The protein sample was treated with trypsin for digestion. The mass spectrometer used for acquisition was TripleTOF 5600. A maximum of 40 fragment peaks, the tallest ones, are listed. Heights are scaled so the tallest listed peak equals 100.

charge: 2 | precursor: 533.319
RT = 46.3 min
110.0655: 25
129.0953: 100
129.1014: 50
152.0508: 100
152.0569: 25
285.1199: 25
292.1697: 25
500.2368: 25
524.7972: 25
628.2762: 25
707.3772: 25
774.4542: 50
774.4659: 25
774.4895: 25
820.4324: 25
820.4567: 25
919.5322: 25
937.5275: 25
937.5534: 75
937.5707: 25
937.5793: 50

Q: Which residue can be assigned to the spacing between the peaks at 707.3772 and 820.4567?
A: Between the peaks lies a gap of 113.0795, matching leucine or isoleucine (L/I), for which the residue mass is 113.0841.

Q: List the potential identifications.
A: KYSNTLIVK
ID confidence: near certain
Other possibilities: none close

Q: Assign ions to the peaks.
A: y1-18 = 129.1014, b2 = 292.1697, prec-17^2 = 524.7972, b6 = 707.3772, y7 = 774.4659, b7 = 820.4567, b8 = 919.5322, y8 = 937.5275